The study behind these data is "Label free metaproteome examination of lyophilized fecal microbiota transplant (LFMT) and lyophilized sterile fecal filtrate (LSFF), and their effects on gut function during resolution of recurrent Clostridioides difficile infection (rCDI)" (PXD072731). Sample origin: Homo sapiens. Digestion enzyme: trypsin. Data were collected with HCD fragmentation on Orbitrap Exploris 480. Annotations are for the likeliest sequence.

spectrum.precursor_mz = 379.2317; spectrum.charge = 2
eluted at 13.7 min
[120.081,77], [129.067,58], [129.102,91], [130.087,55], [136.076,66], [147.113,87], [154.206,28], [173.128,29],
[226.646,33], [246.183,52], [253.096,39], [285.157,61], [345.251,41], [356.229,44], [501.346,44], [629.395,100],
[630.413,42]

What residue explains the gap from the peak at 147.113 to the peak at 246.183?
The spacing of 99.070 matches valine (V), whose residue mass is 99.068.

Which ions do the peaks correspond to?
b2 = 129.067, y1-H2O = 129.102, y1-NH3 = 130.087, y1 = 147.113, y2 = 246.183, int GAGV = 285.157, y3 = 345.251, y5 = 501.346, y7 = 629.395

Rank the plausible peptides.
  GAGAGVVVK	0.99

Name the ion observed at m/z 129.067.
The peak at m/z 129.067 is the ion b2, which here means the first 2 residues (GA), charge 1+.

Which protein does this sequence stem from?
Cadherin-related family member 5 (CDHR5, Q9HBB8), residues 366 to 374.

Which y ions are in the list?
y1, y2, y3, y5 and y7.

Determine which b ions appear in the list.
b2.